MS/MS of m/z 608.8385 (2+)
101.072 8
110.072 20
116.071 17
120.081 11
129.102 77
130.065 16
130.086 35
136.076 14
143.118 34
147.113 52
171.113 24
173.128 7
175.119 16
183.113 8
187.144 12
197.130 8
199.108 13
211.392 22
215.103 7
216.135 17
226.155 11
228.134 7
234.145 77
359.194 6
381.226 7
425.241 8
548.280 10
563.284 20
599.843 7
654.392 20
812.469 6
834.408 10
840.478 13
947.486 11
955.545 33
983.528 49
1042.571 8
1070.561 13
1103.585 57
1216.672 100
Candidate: IGVIRDWE[Methyl]SK - 0.90
Modifications: methylation on E8
Molecular formula: C55H89N15O16
Calculated mass: 1215.6612 Da
Intensity explained: 70%
Cleavages seen: 8 of 9
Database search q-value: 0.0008
Peak labels:
y1-H2O+: 129.102
y1-NH3+: 130.086
a2+: 143.118
y1+: 147.113
b2+: 171.113
y2-H2O+: 216.135
y2+: 234.145
y3-H2O+: 359.194
y4+: 563.284
b6+: 654.392
y6+: 834.408
b7+: 840.478
y7+: 947.486
b8+: 983.528
a9+: 1042.571
b9+: 1070.561
y9+: 1103.585
precursor+: 1216.672

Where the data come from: Sample: Bacillus subtilis subsp. subtilis str. 168. Sample conditions: strain: 168. Proteins were digested with trypsin. Measured on Q Exactive.